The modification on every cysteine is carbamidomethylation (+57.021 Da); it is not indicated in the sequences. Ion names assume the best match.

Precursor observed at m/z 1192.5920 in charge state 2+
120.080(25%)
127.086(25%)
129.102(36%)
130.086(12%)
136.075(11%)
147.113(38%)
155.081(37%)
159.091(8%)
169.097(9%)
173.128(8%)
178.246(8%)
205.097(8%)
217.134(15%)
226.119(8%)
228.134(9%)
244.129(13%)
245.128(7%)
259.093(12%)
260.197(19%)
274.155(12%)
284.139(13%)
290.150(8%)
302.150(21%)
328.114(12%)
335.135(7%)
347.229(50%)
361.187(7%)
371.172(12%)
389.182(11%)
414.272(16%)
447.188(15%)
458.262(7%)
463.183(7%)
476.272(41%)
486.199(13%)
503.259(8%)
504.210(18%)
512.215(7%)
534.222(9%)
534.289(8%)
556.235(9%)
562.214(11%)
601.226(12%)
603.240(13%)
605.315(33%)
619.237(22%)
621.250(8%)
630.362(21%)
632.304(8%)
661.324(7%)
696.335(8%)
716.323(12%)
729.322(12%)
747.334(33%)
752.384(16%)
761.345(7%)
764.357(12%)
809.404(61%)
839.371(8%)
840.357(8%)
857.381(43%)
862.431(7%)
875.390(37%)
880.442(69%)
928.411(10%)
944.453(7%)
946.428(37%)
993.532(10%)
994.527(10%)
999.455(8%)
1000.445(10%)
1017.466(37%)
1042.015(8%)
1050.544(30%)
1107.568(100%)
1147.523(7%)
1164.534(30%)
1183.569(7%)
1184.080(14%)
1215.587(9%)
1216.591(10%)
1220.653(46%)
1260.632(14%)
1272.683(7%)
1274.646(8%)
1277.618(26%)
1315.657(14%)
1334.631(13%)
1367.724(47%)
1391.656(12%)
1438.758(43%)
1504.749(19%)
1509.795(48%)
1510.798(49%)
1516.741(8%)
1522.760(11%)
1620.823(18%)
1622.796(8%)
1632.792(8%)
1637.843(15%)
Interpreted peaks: [(1107.57, "y11"), (880.44, "y8"), (809.40, "y7"), (347.23, "y3"), (1510.80, "y15 13C"), (1509.80, "y15"), (1367.72, "y13"), (1220.65, "y12"), (1438.76, "y14"), (857.38, "b8-H2O"), (476.27, "y4"), (147.11, "y1"), (875.39, "b8"), (946.43, "b9"), (1017.47, "b10"), (155.08, "b2"), (129.10, "y1-H2O"), (747.33, "b7"), (605.32, "y5"), (1164.53, "b11"), (1050.54, "y10"), (1277.62, "b12"), (127.09, "a2"), (120.08, "imm(F)"), (619.24, "b6"), (302.15, "b3"), (260.20, "y2"), (1504.75, "b15"), (504.21, "b5"), (1620.82, "y16-NH3"), (752.38, "y6"), (447.19, "internal PFSD"), (1637.84, "y16"), (217.13, "internal PF-CO"), (1184.08, "precursor-NH3^2"), (244.13, "internal DK"), (284.14, "b3-H2O"), (486.20, "b5-H2O"), (1334.63, "b13"), (130.09, "y1-NH3"), (1391.66, "b14"), (274.16, "a3"), (601.23, "b6-H2O"), (259.09, "internal EE"), (729.32, "b7-H2O"), (371.17, "b4-H2O"), (389.18, "b4"), (562.21, "internal PFSDD"), (994.53, "y9 13C"), (928.41, "b9-H2O"), (993.53, "y9"), (1000.45, "b10-NH3"), (228.13, "internal LGG"), (205.10, "internal GF"), (1632.79, "b17"), (1042.02, "y20^2"), (290.15, "internal AAF"), (999.46, "b10-H2O"), (696.34, "b14^2"), (361.19, "a4"), (458.26, "y4-H2O"), (463.18, "internal GFEE"), (862.43, "y8-H2O"), (245.13, "internal PF")]
Leading candidate: GPFSDDKQAAFLGGIAGFEESIK
Probability: 0.99
Mods: none | Chemical formula: C108H162N26O35 | Mass error: -0.1 ppm | Bonds covered: 21 of 22 | Observed mass: 2383.169 Da

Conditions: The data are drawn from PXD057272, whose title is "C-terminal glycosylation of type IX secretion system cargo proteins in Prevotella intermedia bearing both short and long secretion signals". Sample: Prevotella intermedia ATCC 25611 = DSM 20706. The sample: strain: ATCC 25611; medium: brain-heart infusion and tryptic soy broth with hemin, vitamin K and cysteine; time: 24 h growth. Proteins were proteolysed with trypsin. Mass spectrometer used: Orbitrap Fusion Lumos.